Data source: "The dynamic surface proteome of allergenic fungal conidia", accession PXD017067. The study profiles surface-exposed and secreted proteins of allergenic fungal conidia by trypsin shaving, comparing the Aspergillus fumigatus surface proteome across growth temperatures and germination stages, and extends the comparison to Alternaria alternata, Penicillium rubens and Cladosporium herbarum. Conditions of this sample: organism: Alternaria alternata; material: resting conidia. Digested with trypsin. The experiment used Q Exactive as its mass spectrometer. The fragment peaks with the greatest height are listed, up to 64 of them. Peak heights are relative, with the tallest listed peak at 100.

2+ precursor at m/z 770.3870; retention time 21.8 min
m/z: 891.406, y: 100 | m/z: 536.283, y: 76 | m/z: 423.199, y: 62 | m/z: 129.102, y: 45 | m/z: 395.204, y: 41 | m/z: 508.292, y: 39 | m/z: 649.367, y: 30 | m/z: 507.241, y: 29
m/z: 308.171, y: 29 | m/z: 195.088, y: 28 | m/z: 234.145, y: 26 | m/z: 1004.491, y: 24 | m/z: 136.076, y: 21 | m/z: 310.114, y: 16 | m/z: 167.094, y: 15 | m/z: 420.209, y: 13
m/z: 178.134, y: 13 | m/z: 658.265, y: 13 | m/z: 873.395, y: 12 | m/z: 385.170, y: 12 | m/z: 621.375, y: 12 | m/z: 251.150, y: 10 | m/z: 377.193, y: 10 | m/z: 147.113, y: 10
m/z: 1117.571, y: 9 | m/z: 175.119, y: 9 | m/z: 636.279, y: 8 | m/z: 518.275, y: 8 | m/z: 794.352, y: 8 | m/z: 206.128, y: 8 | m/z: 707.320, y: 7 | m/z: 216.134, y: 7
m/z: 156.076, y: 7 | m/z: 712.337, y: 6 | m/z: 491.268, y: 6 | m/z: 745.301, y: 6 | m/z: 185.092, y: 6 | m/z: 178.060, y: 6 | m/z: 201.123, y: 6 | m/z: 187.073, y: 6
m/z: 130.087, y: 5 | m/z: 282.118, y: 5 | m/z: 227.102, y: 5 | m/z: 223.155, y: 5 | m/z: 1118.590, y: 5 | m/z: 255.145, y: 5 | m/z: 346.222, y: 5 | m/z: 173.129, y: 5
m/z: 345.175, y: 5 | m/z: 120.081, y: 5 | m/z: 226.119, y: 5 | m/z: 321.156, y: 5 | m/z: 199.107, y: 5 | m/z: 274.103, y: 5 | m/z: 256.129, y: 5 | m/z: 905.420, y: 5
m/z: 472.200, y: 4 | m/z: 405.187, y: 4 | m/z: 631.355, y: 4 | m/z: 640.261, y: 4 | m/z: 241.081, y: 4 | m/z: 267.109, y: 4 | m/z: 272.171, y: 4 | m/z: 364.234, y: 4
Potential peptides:
1. LDGHLIPSAESGESK | 0.99
Chemical formula: C65H106N18O25
Monoisotopic mass: 1538.7577 Da
Error: +1.2 ppm
Matched intensity: 77%
Bond coverage: 10 of 14
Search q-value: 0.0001
Protein match: 14-3-3 protein (AA0117_g9340, A0A177D869)
Residues: 103-117
Specificity: one end was not made by the enzyme
Order not fixed by the main ion series: L1-H4, G12-E13
Fragment assignments: y1-H2O = 129.102, y1-NH3 = 130.087, y1 = 147.113, int GH-CO = 167.094, int PS = 185.092, int GE = 187.073, int GH = 195.088, a2 = 201.123, y2-H2O = 216.134, int HL-CO = 223.155, y2 = 234.145, int HL = 251.150, int PSA = 256.129, int ESG = 274.103, int GHL = 308.171, int DGH = 310.114, y3-H2O = 345.175, int HLI = 364.234, int PSAE = 385.170, a4 = 395.204, b4-H2O = 405.187, y4 = 420.209, b4 = 423.199, int PSAES = 472.200, y5 = 507.241, b5-H2O = 518.275, b5 = 536.283, a6 = 621.375, b6-H2O = 631.355, y6 = 636.279, b6 = 649.367, y7 = 707.320, y8 = 794.352, y9-H2O = 873.395, y9 = 891.406, y10 = 1004.491, y11 = 1117.571